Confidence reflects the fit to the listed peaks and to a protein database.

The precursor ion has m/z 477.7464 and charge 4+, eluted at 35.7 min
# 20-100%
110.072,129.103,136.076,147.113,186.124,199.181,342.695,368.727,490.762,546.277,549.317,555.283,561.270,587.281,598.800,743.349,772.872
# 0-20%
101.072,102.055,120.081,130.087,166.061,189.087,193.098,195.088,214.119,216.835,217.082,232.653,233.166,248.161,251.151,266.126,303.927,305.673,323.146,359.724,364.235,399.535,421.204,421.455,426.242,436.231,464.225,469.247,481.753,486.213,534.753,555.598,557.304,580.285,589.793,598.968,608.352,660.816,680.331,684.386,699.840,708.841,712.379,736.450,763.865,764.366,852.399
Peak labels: 147.113 [y1 +K]; 248.161 [y2 +T]; 608.352 [y5 +RGF]; 736.450 [y6 +K]; 368.727 [y6++]; 426.242 [y7++ +D]; 490.762 [y8++ +E]; 555.283 [y9++ +E]; 598.800 [y10++ +S]; 399.535 [y10+++]; 680.331 [y11++ +Y]; 708.841 [y12++ +G]; 772.872 [y14++ +GA]; 561.270 [y15+++ +H]; 421.204 [y15++++]; 598.968 [y16+++ +I]; 364.235 [b3 +IIH]; 549.317 [b6 +GAG]; 712.379 [b7 +Y]; 129.103 [y1-H2O]; 130.087 [y1-NH3]; 359.724 [y6-H2O++]; 481.753 [y8-H2O++]; 546.277 [y9-H2O++]; 589.793 [y10-H2O++]; 699.840 [y12-H2O++]; 763.865 [y14-H2O++]; 199.181 [a2]; 684.386 [a7]; 189.087 [int SE-CO]; 195.088 [int HG]; 217.082 [int SE]; 251.151 [int IH]; 266.126 [int HGA]; 323.146 [int HGAG]; 102.055 [immonium E]; 110.072 [immonium H]; 120.081 [immonium F]; 136.076 [immonium Y]; 421.455 [y15++++ M+1]; 764.366 [y14-H2O++ M+1]
Peptide call: IIHGAGYSEEDKRGFTK (99%)
Elemental formula: C84H130N24O27
Monoisotopic mass: 1906.9537 Da
Source protein: Guanine nucleotide-binding protein subunit alpha-11 (Gna11, P21278)
Precursor neutral mass: 1906.956 Da
Order not shown by the fragments: G4-A5, R13-F15

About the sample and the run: The sample originates from Mus musculus. Recorded for this sample: genotype: wild type; health: healthy. The protease used was trypsin. Instrument = Q Exactive HF-X; fragmentation = HCD.